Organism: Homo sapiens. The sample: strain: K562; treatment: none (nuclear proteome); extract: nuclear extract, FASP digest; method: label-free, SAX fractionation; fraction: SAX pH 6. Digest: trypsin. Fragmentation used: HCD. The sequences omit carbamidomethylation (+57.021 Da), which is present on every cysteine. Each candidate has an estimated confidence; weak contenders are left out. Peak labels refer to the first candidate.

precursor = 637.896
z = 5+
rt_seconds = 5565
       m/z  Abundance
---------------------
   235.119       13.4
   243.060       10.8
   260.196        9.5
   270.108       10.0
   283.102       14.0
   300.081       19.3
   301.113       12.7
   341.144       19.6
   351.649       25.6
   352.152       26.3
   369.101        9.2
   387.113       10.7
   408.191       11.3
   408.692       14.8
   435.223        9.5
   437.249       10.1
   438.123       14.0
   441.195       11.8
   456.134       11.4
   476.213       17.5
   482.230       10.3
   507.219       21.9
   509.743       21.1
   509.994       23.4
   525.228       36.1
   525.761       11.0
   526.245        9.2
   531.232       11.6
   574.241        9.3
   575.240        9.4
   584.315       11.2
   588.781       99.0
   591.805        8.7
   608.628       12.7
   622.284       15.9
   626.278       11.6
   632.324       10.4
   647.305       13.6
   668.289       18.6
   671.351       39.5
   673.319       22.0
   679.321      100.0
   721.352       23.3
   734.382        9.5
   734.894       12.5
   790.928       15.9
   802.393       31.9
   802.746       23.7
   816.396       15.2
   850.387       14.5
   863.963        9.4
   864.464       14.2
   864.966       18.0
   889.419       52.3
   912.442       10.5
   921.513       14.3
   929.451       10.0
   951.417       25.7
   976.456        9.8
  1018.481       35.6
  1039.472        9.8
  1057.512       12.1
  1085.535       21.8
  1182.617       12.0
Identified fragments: y4+ = 531.232; y5+ +H = 668.289; y7+ +PW = 951.417; y7++ = 476.213; y15++ = 912.442; y15+++ = 608.628; y17++ +PD = 1018.481; y17+++ = 679.321; b4+ = 341.144; b6+ +PS = 525.228; b7+ +P = 622.284; b8+ +V = 721.352; b9+ +E = 850.387; y9-NH3++ = 575.240; b6-H2O+ = 507.219; internal GPD = 270.108; internal DGQ = 301.113; internal PVED = 441.195; internal PVEDGQ = 626.278
Match: AGPDPSPVEDGQPDISRPFGSQPWHSCHK 90%
Formula: C138H201N41O45S | Backbone bonds with an ion: 10 of 28 | From protein: Integrator complex subunit 6 (INTS6, Q9UL03) | Protein positions: 238-266 | Organism: Homo sapiens | Order not shown by the fragments: A1-D4, P5-S6, D10-Q12, P13-D14, I15-Q22, P23-W24, S26-K29